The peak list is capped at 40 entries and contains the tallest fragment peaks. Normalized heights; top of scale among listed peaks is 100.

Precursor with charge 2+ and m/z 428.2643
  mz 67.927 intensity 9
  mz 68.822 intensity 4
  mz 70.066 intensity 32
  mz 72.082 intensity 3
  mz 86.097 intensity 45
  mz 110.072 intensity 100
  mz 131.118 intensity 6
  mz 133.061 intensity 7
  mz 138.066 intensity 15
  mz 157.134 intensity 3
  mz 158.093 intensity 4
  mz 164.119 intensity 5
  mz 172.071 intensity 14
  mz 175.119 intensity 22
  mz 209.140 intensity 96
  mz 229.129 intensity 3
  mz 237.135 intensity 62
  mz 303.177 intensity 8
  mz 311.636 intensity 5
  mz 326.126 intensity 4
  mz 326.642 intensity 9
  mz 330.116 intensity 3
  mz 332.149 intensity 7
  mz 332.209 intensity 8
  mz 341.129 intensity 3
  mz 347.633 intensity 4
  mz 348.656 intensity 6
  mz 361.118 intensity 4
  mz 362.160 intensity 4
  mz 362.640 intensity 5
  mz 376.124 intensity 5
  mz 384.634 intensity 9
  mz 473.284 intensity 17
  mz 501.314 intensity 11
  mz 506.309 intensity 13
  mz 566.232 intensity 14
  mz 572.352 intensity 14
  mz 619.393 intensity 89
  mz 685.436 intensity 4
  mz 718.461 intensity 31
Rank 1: HVLFIAR
Conf.: very strong
Mods: none
Formula: C41H66N12O8
Precursor mass error: +1.6 ppm
Bond coverage: 4 of 6
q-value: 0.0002
Protein match: 40S ribosomal protein S7 (rps-7, C8CLU7)
Residues: 90-96
Species: Pristionchus pacificus
Assignments: 72.082 [imm(V)]; 86.097 [imm(L/I)]; 110.072 [imm(H)]; 158.093 [y1-NH3]; 175.119 [y1]; 209.140 [a2]; 229.129 [y2-NH3]; 237.135 [b2]; 332.209 [b3-H2O]; 506.309 [y4]; 619.393 [y5]; 718.461 [y6]

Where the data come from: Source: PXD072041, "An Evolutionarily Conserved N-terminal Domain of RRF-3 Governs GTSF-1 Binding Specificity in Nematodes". Species listed for the study: Caenorhabditis briggsae and Pristionchus pacificus. Gravid adult lysate immunoprecipitation; short SDS-PAGE run, in-gel trypsin digestion, StageTip desalting; nano-LC C18 94 min gradient on Q Exactive Plus, top 10 data-dependent acquisition, label-free quantification with MaxQuant. Sample details: material: whole animals (gravid adults); genotype: wild type; treatment: IgG control (rabbit IgG); time: adult; extract: immunoprecipitation. Proteins were proteolysed with trypsin. Instrument: Q Exactive Plus (fragmentation by HCD).